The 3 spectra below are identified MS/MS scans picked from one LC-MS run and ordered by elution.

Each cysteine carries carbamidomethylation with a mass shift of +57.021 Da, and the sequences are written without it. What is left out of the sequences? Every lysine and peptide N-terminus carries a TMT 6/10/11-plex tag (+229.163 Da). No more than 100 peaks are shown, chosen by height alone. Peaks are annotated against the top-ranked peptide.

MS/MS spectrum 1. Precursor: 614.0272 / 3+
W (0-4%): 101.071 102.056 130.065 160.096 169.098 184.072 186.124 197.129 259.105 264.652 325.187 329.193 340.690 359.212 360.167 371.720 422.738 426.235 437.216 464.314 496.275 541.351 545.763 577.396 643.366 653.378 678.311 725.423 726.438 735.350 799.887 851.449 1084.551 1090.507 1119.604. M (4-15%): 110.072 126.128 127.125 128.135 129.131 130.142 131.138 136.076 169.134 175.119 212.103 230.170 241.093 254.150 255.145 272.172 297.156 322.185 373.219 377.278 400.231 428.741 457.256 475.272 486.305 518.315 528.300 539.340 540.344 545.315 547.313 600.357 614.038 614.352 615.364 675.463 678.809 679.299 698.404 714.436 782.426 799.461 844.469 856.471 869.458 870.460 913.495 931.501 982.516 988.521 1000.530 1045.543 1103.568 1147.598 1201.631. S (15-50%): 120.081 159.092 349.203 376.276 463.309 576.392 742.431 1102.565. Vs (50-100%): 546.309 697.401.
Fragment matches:
y1 +K	376.276
y2 +S	463.309
y3 +L	576.392
y4 +V	675.463
y7^2+ +PAQ	486.305
b1 +E	359.212
b6	782.426
b7 +S	869.458
b7-H2O	851.449
b10-H2O	1147.598
imm Q	101.071
imm E	102.056
intact tag	230.170
reporter ion	126.128
reporter ion	127.125
reporter ion	128.135
reporter ion	129.131
reporter ion	130.142
reporter ion	131.138
y1 M+1	377.278
y2 M+1	464.314
y3 M+1	577.396
b7 M+1	870.460
Leading candidate: EGPTPASPAQVLSK - 90%
Theoretical neutral mass: 1839.0508 Da
Error: +4.9 ppm
Protein match: Triokinase/FMN cyclase (Tkfc, Q4KLZ6)
Observed mass: 1839.060 Da

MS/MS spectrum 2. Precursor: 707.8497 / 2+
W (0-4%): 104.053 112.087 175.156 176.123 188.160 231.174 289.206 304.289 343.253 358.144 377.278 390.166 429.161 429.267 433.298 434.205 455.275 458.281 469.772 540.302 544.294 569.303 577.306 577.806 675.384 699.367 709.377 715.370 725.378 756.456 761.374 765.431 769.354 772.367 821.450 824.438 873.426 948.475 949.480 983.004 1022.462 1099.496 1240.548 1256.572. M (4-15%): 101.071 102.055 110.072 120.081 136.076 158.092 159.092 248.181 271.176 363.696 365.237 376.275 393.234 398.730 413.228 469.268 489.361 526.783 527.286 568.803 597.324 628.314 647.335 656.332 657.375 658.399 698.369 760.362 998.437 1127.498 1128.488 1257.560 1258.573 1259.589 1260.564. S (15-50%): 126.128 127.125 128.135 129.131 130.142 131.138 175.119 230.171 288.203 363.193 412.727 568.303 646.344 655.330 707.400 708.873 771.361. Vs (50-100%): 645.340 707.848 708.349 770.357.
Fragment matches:
y1 +R	175.119
y2 +L	288.203
y5 +PME	645.340
y6 +D	760.362
y8 +FD	1022.462
b1 +Y	393.234
b2 +F	540.302
b3 +D	655.330
b4 +D	770.357
b7 +PME	1127.498
y1-NH3	158.092
y2-NH3	271.176
y5-NH3	628.314
a1	365.237
a7	1099.496
prec^2+	707.848
int(PME)	358.144
imm E	102.055
imm M	104.053
imm R-NH3	112.087
imm F	120.081
imm Y	136.076
intact tag	230.171
reporter ion	126.128
reporter ion	127.125
reporter ion	128.135
reporter ion	129.131
reporter ion	130.142
reporter ion	131.138
y1 M+1	176.123
intact tag M+1	231.174
y2 M+1	289.206
y5 M+1	646.344
b3 M+1	656.332
prec^2+ M+1	708.349
b4 M+1	771.361
b4 M+2	772.367
Leading candidate: YFDDPMELR - 99%
Theoretical neutral mass: 1413.6801 Da
Error: +3.3 ppm
Protein match: ADP-ribosylation factor GTPase-activating protein 3 (Arfgap3, Q4KLN7)
Observed mass: 1413.685 Da

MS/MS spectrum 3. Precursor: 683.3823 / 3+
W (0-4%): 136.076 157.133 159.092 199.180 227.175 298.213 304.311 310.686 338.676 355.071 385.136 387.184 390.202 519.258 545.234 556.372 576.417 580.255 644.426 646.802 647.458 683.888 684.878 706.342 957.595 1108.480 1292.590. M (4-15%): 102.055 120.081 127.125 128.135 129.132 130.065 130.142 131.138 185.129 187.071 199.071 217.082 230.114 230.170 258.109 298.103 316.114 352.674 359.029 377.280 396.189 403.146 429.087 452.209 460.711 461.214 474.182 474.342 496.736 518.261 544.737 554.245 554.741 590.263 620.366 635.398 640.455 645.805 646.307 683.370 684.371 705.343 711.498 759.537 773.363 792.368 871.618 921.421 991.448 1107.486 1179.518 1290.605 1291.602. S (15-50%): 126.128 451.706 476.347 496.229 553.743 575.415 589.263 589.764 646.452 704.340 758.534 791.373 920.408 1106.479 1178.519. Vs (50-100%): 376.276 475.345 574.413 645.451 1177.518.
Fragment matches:
y1 +K	376.276
y2 +V	475.345
y3 +V	574.413
y4 +A	645.451
y5 +L	758.534
y6 +L	871.618
b1 +C	390.202
b2 +Q	518.261
b3 +W	704.340
b4 +S	791.373
b5 +E	920.408
b6 +A	991.448
b7 +D	1106.479
b8 +A	1177.518
b9 +L	1290.605
b4-H2O	773.363
int(AL-CO)	157.133
int(AL)	185.129
int(AD)	187.071
int(SE-H2O)	199.071
int(LL-CO)	199.180
int(SE)	217.082
int(LL)	227.175
int(ADA)	258.109
int(EAD-H2O)	298.103
int(ALL)	298.213
int(EAD)	316.114
int(SEAD)	403.146
imm E	102.055
imm W	159.092
intact tag	230.170
reporter ion	126.128
reporter ion	127.125
reporter ion	128.135
reporter ion	129.132
reporter ion	130.142
reporter ion	131.138
y1 M+1	377.280
y2 M+1	476.347
y3 M+1	575.415
y3 M+2	576.417
y4 M+1	646.452
y4 M+2	647.458
b3 M+1	705.343
b3 M+2	706.342
y5 M+1	759.537
b7 M+1	1107.486
b7 M+2	1108.480
b8 M+1	1178.519
b8 M+2	1179.518
b9 M+1	1291.602
Leading candidate: CQWSEADALLAVVK - 99%
Theoretical neutral mass: 2047.1178 Da
Error: +3.5 ppm
Observed mass: 2047.125 Da

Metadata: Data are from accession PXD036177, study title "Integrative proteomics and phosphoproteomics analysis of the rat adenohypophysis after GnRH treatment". Source organism: Rattus norvegicus. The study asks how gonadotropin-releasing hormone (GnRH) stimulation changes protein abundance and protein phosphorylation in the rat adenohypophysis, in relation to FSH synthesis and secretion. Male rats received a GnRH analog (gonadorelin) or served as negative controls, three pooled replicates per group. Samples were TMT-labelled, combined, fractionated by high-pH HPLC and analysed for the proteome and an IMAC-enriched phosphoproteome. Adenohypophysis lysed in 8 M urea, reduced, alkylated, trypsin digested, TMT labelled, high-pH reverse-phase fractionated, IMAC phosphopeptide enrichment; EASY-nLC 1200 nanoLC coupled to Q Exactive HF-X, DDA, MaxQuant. Sample details: material: adenohypophysis; multiplexed conditions: negative control and GnRH (gonadorelin) treated. The digestion used trypsin. Dissociation method: HCD.